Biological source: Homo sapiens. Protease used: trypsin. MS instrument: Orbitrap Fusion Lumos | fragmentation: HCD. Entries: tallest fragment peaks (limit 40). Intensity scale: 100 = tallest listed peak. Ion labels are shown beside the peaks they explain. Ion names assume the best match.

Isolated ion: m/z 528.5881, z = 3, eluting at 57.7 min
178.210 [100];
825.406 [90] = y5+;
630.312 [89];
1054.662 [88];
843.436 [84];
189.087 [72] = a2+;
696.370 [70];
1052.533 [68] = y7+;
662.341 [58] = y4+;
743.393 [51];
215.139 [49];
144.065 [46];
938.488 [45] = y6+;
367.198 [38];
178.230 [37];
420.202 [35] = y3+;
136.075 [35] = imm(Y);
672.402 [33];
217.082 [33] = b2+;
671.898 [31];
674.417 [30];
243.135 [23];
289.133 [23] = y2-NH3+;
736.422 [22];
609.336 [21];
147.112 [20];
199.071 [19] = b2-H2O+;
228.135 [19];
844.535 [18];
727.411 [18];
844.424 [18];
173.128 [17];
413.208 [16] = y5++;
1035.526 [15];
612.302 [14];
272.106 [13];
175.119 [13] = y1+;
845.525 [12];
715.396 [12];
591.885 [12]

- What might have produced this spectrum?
  * DTDSINLYK[GG]NMR (confidence 99%)